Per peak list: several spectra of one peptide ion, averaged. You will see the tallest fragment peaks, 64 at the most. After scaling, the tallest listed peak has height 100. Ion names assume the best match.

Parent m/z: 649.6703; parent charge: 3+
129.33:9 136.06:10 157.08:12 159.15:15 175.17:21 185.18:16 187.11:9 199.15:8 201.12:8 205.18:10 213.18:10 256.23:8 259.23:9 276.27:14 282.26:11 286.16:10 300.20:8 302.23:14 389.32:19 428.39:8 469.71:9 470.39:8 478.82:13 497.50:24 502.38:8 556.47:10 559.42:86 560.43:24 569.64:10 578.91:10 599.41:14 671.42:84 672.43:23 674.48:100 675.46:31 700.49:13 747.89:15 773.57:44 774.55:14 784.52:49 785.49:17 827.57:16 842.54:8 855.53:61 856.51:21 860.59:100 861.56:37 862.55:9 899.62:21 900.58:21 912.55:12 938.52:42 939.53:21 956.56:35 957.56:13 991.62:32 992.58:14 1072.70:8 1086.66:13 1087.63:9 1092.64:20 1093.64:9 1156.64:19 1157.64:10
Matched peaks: 175.17 [y(1) +R], 276.27 [y(2) +T], 389.32 [y(3) +I], 502.38 [y(4) +L], 559.42 [y(5) +G], 674.48 [y(6) +D], 773.57 [y(7) +V], 860.59 [y(8) +S], 991.62 [y(9) +M], 1092.64 [y(10) +T], 256.23 [b(2) +VR], 556.47 [b(5) +DNA], 671.42 [b(6) +D], 784.52 [b(7) +L], 855.53 [b(8) +A], 428.39 [b(8)^2], 956.56 [b(9) +T], 478.82 [b(9)^2], 259.23 [y(2)-NH3], 842.54 [y(8)-H2O], 938.52 [b(9)-H2O], 1156.64 [b(11)-H2O], 578.91 [b(11)-H2O^2], 827.57 [a(8) or b(16)-H2O^2], 560.43 [y(5) 13C], 672.43 [b(6) 13C], 675.46 [y(6) 13C], 774.55 [y(7) 13C], 785.49 [b(7) 13C], 856.51 [b(8) 13C], 861.56 [y(8) 13C], 939.53 [b(9)-H2O 13C], 957.56 [b(9) 13C], 992.58 [y(9) 13C], 1093.64 [y(10) 13C], 1157.64 [b(11)-H2O 13C]
Hits: {"VRDNADLATMSVDGLITR": "high, 99%"}
Mods: none
Explained intensity: 76%

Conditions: The sample under study is from Zea mays. Fragmented by HCD. Low-resolution MS/MS; allow 0.5 m/z on fragment masses.